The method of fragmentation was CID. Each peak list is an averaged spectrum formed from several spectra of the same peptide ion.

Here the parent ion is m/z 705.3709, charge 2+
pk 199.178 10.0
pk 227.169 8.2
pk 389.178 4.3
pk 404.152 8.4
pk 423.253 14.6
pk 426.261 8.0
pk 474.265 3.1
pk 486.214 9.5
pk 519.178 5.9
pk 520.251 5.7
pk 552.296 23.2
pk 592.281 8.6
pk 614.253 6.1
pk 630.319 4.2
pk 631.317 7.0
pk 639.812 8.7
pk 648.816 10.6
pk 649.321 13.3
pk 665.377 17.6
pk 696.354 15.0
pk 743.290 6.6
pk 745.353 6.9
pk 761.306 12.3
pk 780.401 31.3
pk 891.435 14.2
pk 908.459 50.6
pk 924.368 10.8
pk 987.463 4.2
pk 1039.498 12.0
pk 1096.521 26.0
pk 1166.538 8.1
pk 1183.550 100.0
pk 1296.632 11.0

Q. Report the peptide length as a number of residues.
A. It has 12 residues.

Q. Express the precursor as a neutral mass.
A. 1408.727 Da, which is the difference m/z − 1.00728 multiplied by 2.

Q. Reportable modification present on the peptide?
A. No, none.

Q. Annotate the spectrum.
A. 199.178: a2 | 227.169: b2 | 389.178: int(LSGM) | 404.152: int(SGMQ) | 423.253: y3 | 486.214: int(QDIE) | 520.251: y8^2 | 552.296: y4 | 592.281: y10^2 | 630.319: b6 | 639.812: y11-H2O^2 | 648.816: y11^2 | 649.321: y11^2+i | 665.377: y5 | 696.354: p-H2O^2 | 745.353: b7 | 780.401: y6 | 891.435: y7-NH3 | 908.459: y7 | 987.463: b9 | 1039.498: y8 | 1096.521: y9 | 1166.538: y10-NH3 | 1183.550: y10 | 1296.632: y11

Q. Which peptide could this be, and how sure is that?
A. ILSGMQDIEYLK
Confidence: 99%
Alternatives: none

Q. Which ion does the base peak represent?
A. At m/z 1183.550 the ion is y10, which denotes the last 10 residues (SGMQDIEYLK), charge 1+.